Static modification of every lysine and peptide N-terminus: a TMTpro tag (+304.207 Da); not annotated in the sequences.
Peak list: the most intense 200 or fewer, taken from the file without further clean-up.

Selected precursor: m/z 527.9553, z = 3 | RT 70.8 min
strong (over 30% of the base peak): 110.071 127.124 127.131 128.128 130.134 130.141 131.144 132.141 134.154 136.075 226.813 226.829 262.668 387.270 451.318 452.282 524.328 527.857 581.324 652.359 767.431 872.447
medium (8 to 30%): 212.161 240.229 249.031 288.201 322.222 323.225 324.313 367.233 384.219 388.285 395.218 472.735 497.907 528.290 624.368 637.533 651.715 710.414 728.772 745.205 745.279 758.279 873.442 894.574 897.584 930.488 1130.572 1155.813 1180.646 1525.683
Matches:
1. FEAYGWHVIR 99%
Mods: only the fixed ones | Calculated monoisotopic mass: 1580.8424 Da | Precursor error: +1.0 ppm | Share of listed intensity explained: 61% | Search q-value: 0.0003 | Residues whose order the peaks leave open: I9-R10
Fragment ions:
* 110.071 = imm(H)
* 127.124 = tag reporter
* 127.131 = tag reporter
* 128.128 = tag reporter
* 130.134 = tag reporter
* 130.141 = tag reporter
* 131.144 = tag reporter
* 132.141 = tag reporter
* 134.154 = tag reporter
* 136.075 = imm(Y)
* 262.668 = y4^2
* 288.201 = y2
* 384.219 = y6^2
* 387.270 = y3
* 452.282 = b1
* 524.328 = y4
* 581.324 = b2
* 624.368 = a3
* 652.359 = b3
* 710.414 = y5
* 767.431 = y6
* 872.447 = b5
* 930.488 = y7
* 1130.572 = y9

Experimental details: The protease used was trypsin. The data come from Orbitrap Fusion Lumos.